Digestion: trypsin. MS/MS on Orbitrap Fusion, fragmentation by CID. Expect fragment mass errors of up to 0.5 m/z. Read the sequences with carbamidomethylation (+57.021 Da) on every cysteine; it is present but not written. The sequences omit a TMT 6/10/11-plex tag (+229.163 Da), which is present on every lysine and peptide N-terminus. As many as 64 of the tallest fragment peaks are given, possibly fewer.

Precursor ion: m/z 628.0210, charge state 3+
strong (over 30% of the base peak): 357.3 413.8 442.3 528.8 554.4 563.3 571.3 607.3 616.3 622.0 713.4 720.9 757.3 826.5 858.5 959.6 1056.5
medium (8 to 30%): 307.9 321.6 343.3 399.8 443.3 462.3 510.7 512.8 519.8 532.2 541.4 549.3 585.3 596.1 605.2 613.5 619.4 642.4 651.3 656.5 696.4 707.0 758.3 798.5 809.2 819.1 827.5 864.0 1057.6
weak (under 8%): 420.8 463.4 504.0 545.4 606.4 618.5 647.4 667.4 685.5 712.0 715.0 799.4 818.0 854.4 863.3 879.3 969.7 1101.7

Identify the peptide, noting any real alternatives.
RANAALPTTWEPVAR
Match confidence: 0.99
Could also be: none

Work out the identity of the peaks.
321.6 [b4++], 357.3 [b5++], 413.8 [b6++], 420.8 [y7-H2O++], 442.3 [y4+], 443.3 [y4+ 13C], 462.3 [b7++], 512.8 [b8++], 519.8 [y9-H2O++], 528.8 [y9++], 563.3 [b9++], 571.3 [y5+], 585.3 [y10++], 622.0 [precursor-H2O+++], 642.4 [b4+], 656.5 [y12++ or b10++], 685.5 [a5+], 696.4 [b5-NH3+], 712.0 [b11-H2O++], 713.4 [b5+ or y13++], 720.9 [b11++], 757.3 [y6+], 758.3 [y6+ 13C], 798.5 [a6+], 819.1 [b13++], 826.5 [b6+], 827.5 [b6+ 13C], 854.4 [b14++], 858.5 [y7+], 1056.5 [y9+], 1057.6 [y9+ 13C]

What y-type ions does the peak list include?
y4, y5, y6, y7, y9 and y10.

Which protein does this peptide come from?
Ubiquitin-activating enzyme E1 1 (PAPYR_214, A0ABQ8UWM5), residues 373 to 387.

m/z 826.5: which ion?
The identity of the m/z 826.5 peak is b6+: the first 6 residues (RANAAL), charge 1+.